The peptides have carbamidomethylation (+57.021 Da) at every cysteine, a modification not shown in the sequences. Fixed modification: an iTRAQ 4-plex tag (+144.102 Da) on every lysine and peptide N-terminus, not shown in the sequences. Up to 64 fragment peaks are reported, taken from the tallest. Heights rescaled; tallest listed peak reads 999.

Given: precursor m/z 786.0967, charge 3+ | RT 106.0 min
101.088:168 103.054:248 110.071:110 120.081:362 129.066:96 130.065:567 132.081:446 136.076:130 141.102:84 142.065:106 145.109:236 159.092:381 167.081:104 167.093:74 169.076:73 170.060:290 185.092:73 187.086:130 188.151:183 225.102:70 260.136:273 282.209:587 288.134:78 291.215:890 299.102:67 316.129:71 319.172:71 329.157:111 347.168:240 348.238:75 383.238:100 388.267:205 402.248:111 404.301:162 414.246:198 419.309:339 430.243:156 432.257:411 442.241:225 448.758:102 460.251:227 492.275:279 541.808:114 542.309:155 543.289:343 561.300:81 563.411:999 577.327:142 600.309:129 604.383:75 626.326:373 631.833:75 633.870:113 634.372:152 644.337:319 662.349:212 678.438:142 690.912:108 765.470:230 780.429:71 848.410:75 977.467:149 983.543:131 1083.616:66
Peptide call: DSITTWEILAVSMSDKK
Estimated confidence: very strong, 99%
Calculated mass: 2355.2721 Da
Source protein: Complement C3 (C3, P01024)
Precursor neutral mass: 2355.268 Da
Marked peaks:
291.215,y1
563.411,y2
282.209,y2^2
678.438,y3
765.470,y4
383.238,y4^2
448.758,y5^2
983.543,y6
492.275,y6^2
541.808,y7^2
577.327,y8^2
633.870,y9^2
260.136,b1
347.168,b2
460.251,b3
561.300,b4
662.349,b5
977.467,b7
329.157,b2-18
442.241,b3-18
543.289,b4-18
644.337,b5-18
319.172,a2
432.257,a3
780.429,precursor-17^3
288.134,internal TW
316.129,internal WE
159.092,imm(W)
145.109,intact tag
634.372,y9^2 M+1

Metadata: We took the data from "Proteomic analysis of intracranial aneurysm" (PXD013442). The sample derives from Homo sapiens. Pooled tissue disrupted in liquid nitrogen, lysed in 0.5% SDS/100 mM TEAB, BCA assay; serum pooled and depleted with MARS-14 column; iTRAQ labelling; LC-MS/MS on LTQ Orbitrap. Experimental condition: material: brain vessel tissue; groups in itraq mix: control and three intracranial aneurysm subgroups (pooled). Proteins were subjected to digestion with trypsin. Tandem mass spectra were obtained on LTQ Orbitrap by means of HCD fragmentation.